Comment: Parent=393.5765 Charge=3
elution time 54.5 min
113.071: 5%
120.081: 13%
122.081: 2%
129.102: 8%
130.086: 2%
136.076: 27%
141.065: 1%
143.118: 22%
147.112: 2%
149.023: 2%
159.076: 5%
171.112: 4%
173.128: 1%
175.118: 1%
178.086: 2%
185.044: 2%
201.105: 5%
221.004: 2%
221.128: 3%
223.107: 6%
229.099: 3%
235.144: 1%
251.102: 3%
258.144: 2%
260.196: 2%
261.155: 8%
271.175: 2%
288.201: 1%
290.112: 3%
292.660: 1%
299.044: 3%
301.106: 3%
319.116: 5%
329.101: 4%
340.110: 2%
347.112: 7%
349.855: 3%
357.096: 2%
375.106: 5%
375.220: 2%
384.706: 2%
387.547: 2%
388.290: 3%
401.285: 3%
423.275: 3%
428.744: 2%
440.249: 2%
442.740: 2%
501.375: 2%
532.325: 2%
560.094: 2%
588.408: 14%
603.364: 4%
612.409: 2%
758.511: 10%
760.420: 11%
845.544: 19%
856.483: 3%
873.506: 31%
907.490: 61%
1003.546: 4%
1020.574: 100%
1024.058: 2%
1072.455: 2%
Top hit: AVYSGISLKLK, confident, 99%
Modifications: none
Molecular formula: C55H95N13O15
Explained intensity: 26%
Bonds covered: 8 of 10
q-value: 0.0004
Protein's organism: Homo sapiens
Observed mass: 1177.708 Da
Residues the ladder does not order: A1-V2, G5-I6
Peak labels: 129.102: y1-H2O+, 130.086: y1-NH3+, 136.076: imm(Y), 143.118: a2+, 147.112: y1+, 171.112: b2+, 258.144: internal SGI, 260.196: y2+, 388.290: y3+, 423.275: y8++, 501.375: y4+, 588.408: y5+, 758.511: y7+, 845.544: y8+

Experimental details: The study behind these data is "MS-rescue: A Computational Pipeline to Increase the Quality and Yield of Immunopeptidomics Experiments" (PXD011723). The sample was obtained from Homo sapiens. These peptides were analyzed without prior protease digestion. The mass spectrometer was Orbitrap Fusion Lumos.